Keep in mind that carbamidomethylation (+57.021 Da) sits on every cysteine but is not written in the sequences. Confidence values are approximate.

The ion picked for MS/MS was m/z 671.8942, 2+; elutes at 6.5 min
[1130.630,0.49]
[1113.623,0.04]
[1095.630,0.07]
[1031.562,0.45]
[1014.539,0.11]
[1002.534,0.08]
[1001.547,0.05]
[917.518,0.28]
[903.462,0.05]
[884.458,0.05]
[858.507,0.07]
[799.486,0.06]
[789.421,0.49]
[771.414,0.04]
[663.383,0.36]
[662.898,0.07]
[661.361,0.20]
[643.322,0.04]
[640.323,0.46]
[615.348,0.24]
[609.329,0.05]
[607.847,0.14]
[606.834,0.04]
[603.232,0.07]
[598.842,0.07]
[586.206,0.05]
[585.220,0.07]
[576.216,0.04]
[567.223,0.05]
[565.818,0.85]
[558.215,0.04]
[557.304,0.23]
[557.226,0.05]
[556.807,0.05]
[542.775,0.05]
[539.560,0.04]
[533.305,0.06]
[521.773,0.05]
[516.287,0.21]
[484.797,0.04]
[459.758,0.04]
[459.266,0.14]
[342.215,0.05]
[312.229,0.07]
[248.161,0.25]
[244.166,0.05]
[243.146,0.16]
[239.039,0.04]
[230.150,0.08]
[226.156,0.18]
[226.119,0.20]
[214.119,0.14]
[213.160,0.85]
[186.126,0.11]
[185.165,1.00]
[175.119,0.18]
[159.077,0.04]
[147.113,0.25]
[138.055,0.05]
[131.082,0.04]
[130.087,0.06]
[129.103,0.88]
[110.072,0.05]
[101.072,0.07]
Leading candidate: LVVNKQQRETK
Conf.: 0.99
Mods: none
Theoretical neutral mass: 1341.7728 Da
Mass error: +0.7 ppm
Cleavages seen: 9 of 10
Source protein: Semenogelin-2 (SEMG2, Q02383)
Location: 201-211
Neutral mass: 1341.774 Da
Peak assignments:
imm(Q): 101.072
y1-18: 129.103
y1-17: 130.087
y1: 147.113
a2: 185.165
VN-28 internal: 186.126
b2: 213.160
VN internal: 214.119
y2-18: 230.150
NK internal: 243.146
y2: 248.161
b3: 312.229
VNK internal: 342.215
y7^2+: 459.266
y8^2+: 516.287
y4: 533.305
y9-17^2+: 557.304
y9^2+: 565.818
b10^2+: 598.842
y10-17^2+: 606.834
y10^2+: 615.348
y5: 661.361
precursor-17^2+: 663.383
y6-18: 771.414
y6: 789.421
y7: 917.518
y8-17: 1014.539
y8: 1031.562
b9: 1095.630
y9: 1130.630

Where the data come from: organism=Homo sapiens. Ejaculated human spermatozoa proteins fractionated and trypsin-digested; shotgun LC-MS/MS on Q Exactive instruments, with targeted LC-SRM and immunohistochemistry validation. Experimental condition: material: ejaculated spermatozoa. The experiment used HCD for fragmentation.